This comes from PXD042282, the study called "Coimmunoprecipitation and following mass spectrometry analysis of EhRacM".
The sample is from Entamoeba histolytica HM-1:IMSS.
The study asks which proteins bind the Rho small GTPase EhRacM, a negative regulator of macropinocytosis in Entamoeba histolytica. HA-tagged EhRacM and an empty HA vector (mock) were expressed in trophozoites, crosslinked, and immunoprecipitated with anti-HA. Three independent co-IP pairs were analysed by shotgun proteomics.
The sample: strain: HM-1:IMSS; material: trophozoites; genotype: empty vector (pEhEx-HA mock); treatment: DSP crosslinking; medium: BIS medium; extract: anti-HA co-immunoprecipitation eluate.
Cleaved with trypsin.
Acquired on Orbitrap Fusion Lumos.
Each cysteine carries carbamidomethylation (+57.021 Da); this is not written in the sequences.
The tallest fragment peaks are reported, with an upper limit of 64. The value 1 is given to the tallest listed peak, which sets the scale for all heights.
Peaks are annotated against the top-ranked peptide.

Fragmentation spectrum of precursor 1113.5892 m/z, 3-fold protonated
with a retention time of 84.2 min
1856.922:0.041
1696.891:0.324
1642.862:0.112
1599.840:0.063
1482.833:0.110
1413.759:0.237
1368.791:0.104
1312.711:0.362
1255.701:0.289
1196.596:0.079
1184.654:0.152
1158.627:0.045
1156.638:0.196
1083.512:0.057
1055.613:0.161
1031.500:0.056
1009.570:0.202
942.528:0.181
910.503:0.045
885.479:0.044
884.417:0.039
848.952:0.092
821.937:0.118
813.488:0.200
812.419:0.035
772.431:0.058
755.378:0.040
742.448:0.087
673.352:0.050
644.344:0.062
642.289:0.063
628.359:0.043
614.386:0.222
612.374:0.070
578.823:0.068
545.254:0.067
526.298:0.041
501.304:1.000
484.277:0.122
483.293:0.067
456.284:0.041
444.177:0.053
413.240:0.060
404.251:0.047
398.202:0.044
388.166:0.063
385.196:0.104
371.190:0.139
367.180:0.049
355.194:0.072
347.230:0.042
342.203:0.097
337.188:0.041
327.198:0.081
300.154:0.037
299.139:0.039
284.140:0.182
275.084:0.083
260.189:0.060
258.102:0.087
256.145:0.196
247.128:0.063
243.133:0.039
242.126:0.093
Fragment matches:
- internal-EL, 243.133
- internal-PW-28, 256.145
- internal-PW, 284.140
- internal-LDA, 300.154
- b3, 342.203
- y3, 347.230
- internal-LDAA, 371.190
- internal-LNC, 388.166
- internal-PNSV, 398.202
- y4, 404.251
- b4, 413.240
- a5, 456.284
- y5-18, 483.293
- b5, 484.277
- y5, 501.304
- b11^2+, 578.823
- b6, 612.374
- y6, 614.386
- b12^2+, 628.359
- internal-PWTGAE, 642.289
- internal-PNSVFV, 644.344
- y7, 742.448
- y8, 813.488
- b15^2+, 821.937
- y16^2+, 848.952
- b9, 910.503
- y9, 942.528
- b10, 1009.570
- y10, 1055.613
- b11, 1156.638
- y11, 1184.654
- b12, 1255.701
- y13, 1312.711
- b13, 1368.791
- y14, 1413.759
- b14, 1482.833
- y15, 1599.840
- b15, 1642.862
- y16, 1696.891
- y17, 1856.922
Matches:
1. LLDAAKPNSVFVLNCPWTGAELEAQLPGSLK (0.99)
Modifications: only the fixed ones
Molecular formula: C151H240N38O45S
Calculated monoisotopic mass: 3337.7380 Da
Precursor mass error: +2.3 ppm
Matched intensity: 80%
Measured neutral mass: 3337.746 Da
Order not fixed by the main ion series: L1-D3, P7-S9, G19-A20, S29-K31